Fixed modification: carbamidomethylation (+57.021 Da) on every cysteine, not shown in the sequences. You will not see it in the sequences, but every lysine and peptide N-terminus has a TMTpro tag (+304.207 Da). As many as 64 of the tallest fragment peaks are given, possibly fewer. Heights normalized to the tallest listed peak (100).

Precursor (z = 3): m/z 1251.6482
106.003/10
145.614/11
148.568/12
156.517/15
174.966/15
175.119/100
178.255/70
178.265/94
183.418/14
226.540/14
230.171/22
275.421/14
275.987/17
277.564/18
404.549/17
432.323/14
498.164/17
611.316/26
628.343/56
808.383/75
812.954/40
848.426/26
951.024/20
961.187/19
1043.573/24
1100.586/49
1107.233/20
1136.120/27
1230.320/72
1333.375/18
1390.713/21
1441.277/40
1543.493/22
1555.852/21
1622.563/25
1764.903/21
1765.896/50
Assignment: CDIDIRKDLYANNVLSGGTTM[Oxidation]YPGIADR
Reliability: good, 90%
Modifications: oxidation on M21; Molecular formula: C149[13C]14H264N40[15N]4O52S2; Matched intensity: 40%; Bonds covered: 7 of 27; Observed mass: 3751.923 Da; Order not shown by the fragments: C1-D4, I5-D8, L9-Y10, A11-N12, V14-Y22, P23-D27
Interpreted peaks: y1+ 175.119, y6-NH3+ 611.316, y6+ 628.343, b4+ 808.383, b8++ 812.954, b10++ 951.024, b12++ 1043.573, b13++ 1100.586, precursor-CH4SO+++ 1230.320

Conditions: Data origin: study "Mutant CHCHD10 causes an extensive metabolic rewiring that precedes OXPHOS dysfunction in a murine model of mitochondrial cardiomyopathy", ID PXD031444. The sample was obtained from Mus musculus. Conditions of this sample: material: heart. The sample was digested using trypsin. The peptide ions were fragmented by HCD; the mass spectrometer was Orbitrap Fusion Lumos.